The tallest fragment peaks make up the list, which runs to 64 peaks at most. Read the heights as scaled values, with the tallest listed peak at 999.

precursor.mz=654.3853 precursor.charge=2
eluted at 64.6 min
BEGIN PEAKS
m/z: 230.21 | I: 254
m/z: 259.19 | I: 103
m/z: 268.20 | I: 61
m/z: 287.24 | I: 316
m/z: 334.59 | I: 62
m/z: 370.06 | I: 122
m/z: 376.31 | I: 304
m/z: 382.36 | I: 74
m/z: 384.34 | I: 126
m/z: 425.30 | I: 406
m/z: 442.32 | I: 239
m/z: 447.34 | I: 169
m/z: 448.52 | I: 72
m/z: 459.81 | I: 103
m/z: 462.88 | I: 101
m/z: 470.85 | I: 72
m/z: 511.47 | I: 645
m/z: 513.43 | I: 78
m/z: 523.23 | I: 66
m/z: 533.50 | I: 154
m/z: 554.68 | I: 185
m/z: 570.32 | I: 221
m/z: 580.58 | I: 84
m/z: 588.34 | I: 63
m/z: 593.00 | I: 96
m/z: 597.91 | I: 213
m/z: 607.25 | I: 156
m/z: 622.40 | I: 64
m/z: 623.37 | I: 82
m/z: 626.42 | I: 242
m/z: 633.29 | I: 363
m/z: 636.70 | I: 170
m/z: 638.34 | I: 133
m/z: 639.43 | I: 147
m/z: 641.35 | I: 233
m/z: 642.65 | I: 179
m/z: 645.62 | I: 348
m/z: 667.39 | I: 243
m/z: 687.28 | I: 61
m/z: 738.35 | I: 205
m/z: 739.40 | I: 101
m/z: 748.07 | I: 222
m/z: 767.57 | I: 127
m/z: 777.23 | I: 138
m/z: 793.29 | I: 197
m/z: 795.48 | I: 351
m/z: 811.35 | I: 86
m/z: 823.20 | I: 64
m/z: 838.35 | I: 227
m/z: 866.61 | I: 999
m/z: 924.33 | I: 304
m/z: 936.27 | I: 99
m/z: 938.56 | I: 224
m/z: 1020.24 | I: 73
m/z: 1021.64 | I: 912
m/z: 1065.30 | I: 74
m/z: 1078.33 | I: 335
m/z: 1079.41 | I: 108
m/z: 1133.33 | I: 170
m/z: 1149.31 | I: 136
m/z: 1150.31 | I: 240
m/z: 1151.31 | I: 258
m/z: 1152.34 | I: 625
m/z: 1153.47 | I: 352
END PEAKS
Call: [TMT6plex]-GPP[Oxidation]GLAGAPGLR [highly likely]
PTMs: a TMT 6/10/11-plex tag on the N-terminus and oxidation on P3
Chemical formula: C55[13C]4H99N16[15N]O16
Theoretical neutral mass: 1306.7560 Da
Mass error: +0.0 ppm
Intensity explained: 44%
Backbone bonds with an ion: 7 of 11
Protein's organism: Homo sapiens
Peak identities: 866.61 is b8 | 1021.64 is y11 | 511.47 is y11++ | 425.30 is y4-NH3 | 795.48 is b7 | 645.62 is p-H2O++ | 287.24 is b1 | 667.39 is b5 | 442.32 is y4 | 641.35 is y7 | 570.32 is y6 | 738.35 is b6 | 639.43 is a5 | 384.34 is b2 | 259.19 is a1 | 739.40 is b6 13C | 462.88 is y10++ | 811.35 is y9 | 623.37 is y7-H2O | 513.43 is y5

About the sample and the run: Taxon: Homo sapiens. Sample details: run type: fraction series; material: hiPSC-derived pancreatic endocrine cells and adult pancreatic islets (mixed in TMT pool); extract: basic pH reversed-phase peptide fraction. Digestion was done with trypsin. The spectra come from Orbitrap Fusion, and fragmentation was by CID. Fragment m/z values are accurate only to about 0.5.